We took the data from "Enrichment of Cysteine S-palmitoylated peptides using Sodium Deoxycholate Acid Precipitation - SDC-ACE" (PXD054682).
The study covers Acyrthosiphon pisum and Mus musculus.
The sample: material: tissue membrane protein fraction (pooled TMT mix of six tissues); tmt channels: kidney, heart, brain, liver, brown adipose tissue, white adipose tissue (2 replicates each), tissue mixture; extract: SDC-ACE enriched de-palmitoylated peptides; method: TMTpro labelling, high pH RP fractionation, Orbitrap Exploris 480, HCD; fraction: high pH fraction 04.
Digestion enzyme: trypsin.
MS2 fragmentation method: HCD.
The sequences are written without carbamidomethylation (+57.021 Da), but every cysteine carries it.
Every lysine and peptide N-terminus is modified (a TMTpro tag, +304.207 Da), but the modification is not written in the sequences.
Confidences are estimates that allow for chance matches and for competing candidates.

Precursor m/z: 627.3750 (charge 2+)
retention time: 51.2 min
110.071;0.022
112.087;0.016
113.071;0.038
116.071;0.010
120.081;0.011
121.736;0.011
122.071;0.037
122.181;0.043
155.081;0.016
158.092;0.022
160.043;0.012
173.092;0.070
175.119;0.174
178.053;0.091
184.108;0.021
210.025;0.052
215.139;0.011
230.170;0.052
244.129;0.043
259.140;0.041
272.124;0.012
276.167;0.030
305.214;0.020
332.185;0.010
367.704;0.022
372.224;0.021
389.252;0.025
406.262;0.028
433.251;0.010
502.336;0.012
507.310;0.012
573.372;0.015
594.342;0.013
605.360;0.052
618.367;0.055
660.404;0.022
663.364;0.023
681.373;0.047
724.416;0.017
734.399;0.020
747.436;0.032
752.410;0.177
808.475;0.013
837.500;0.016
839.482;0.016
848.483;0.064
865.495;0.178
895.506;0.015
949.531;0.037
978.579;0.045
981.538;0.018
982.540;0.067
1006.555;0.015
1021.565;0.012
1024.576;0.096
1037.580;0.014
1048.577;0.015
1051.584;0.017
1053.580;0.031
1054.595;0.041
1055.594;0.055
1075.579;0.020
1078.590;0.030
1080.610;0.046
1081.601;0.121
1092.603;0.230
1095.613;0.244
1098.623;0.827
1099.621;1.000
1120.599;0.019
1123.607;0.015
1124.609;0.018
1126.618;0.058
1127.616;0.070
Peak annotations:
865.495  b6
752.410  b5
175.119  y1
848.483  y8
618.367  prec-H2O++
681.373  b4
978.579  b7
259.140  y2-NH3
747.436  y7
276.167  y2
406.262  b1
389.252  y3
663.364  b4-H2O
660.404  y6
158.092  y1-NH3
372.224  y3-NH3
305.214  tag ion
734.399  b5-H2O
724.416  a5
112.087  immonium R-NH3
837.500  a6
573.372  y5
594.342  b3
502.336  y4
507.310  b2
Candidates: {"TTSSALLTR": "confident"}
Mods: only the fixed ones | Elemental formula: C47[13C]7H97N13[15N]2O18 | Precursor mass error: +3.4 ppm | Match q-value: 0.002 | Protein match: Trifunctional enzyme subunit alpha, mitochondrial (Hadha, Q8BMS1) | Taxon: Mus musculus | Cleavage: one end was not made by the enzyme | Stretches of unproven order: none